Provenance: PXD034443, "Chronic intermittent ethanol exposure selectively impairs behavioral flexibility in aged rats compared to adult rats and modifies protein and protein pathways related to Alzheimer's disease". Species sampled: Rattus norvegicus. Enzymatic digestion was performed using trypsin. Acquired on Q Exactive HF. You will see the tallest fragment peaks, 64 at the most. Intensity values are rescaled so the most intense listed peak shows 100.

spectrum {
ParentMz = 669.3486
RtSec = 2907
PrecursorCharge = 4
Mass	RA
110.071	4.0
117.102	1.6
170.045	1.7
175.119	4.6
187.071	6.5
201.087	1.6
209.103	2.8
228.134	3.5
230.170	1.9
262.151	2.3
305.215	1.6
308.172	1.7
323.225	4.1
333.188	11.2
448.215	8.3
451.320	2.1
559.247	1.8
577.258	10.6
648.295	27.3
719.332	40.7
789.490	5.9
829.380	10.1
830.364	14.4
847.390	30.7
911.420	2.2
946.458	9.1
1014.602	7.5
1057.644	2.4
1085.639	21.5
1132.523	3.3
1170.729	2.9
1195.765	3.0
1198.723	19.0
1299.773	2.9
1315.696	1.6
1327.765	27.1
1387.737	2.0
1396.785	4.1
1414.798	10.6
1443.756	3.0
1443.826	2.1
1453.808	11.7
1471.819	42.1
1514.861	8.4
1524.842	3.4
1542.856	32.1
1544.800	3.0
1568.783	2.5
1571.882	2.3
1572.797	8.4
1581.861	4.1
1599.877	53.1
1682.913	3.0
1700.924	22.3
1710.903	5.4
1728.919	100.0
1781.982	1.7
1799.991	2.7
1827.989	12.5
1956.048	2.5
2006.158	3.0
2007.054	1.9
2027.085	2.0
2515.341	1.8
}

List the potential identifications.
RAEK(+304.21)PGAALESGAGEVQAAEDASR (99%)

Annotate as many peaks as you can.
{"y1": 175.119, "internal-GE": 187.071, "internal-AE": 201.087, "internal-VQ": 228.134, "y2": 262.151, "whole tag": 305.215, "y3": 333.188, "y4": 448.215, "y5-H2O": 559.247, "y5": 577.258, "y6": 648.295, "y7": 719.332, "b4": 789.490, "y8-H2O": 829.380, "y8-NH3": 830.364, "y8": 847.390, "y9": 946.458, "b7": 1014.602, "a8": 1057.644, "b8": 1085.639, "y11": 1132.523, "a9": 1170.729, "b9": 1198.723, "a10": 1299.773, "b10": 1327.765, "b11-H2O": 1396.785, "b11": 1414.798, "a12": 1443.826, "b12-H2O": 1453.808, "b12": 1471.819, "a13": 1514.861, "b13-H2O": 1524.842, "b13": 1542.856, "a14": 1571.882, "b14-H2O": 1581.861, "b14": 1599.877, "a15": 1700.924, "b15-H2O": 1710.903, "b15": 1728.919, "a16": 1799.991, "b16": 1827.989, "b17": 1956.048, "b18": 2027.085}